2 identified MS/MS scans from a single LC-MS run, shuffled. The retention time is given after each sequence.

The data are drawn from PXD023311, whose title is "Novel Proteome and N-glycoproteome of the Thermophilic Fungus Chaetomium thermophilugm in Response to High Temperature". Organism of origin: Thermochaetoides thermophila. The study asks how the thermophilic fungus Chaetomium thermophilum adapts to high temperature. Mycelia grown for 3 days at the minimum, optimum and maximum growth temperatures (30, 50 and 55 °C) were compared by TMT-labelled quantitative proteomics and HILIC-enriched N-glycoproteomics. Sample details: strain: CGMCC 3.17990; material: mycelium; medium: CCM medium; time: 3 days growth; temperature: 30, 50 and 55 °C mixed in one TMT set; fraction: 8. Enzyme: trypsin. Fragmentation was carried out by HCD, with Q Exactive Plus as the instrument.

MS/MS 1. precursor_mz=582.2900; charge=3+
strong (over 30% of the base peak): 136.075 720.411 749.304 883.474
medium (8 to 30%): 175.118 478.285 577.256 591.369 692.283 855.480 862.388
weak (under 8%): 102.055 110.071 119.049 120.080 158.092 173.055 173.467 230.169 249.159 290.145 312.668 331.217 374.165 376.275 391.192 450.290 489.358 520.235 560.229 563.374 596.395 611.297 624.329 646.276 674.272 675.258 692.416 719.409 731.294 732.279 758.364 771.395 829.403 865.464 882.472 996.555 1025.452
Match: [TMT6plex]-TFLEYLGN[Deamidated]GETDR, 0.99
Assigned peaks: [(720.411, "b4"), (749.304, "y7"), (883.474, "b5"), (136.075, "imm(Y)"), (577.256, "y5"), (591.369, "b3"), (692.283, "y6"), (478.285, "b2"), (862.388, "y8"), (175.118, "y1"), (855.480, "a5"), (391.192, "y3"), (692.416, "a4"), (732.279, "y7-17"), (731.294, "y7-18"), (120.080, "imm(F)"), (331.217, "b1"), (520.235, "y4"), (230.169, "tag ion"), (1025.452, "y9"), (563.374, "a3"), (102.055, "imm(E)"), (675.258, "y6-17"), (374.165, "y3-17"), (996.555, "b6"), (173.055, "int(GN[Deamidated])"), (865.464, "b5-18"), (674.272, "y6-18"), (290.145, "y2"), (158.092, "y1-17"), (560.229, "y5-17"), (450.290, "a2")]
RT (min): 30.1

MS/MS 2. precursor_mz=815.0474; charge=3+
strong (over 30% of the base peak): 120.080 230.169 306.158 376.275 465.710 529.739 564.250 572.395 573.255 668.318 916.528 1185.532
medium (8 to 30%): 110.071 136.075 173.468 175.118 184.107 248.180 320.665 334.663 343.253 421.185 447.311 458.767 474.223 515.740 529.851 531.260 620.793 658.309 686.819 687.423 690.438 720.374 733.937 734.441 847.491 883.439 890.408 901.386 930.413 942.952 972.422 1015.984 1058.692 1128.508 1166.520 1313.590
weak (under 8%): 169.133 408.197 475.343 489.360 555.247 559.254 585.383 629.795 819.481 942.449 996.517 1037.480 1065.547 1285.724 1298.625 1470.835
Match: [TMT6plex]-EGDHFDQSLGGVAGFFEN[Deamidated]MR, 0.90
Assigned peaks: [(306.158, "y2"), (465.710, "b6^2+"), (564.250, "b8-18^2+"), (120.080, "imm(F)"), (573.255, "b8^2+"), (1185.532, "y11"), (230.169, "tag ion"), (529.739, "b7^2+"), (668.318, "b4"), (972.422, "y8"), (531.260, "b3"), (686.819, "b11^2+"), (334.663, "b4^2+"), (930.413, "b6"), (175.118, "y1"), (658.309, "b10^2+"), (901.386, "y7"), (1128.508, "y10"), (620.793, "b9-18^2+"), (110.071, "imm(H)"), (421.185, "y3"), (1298.625, "y12"), (408.197, "b5^2+"), (629.795, "b9^2+")]
RT (min): 31.0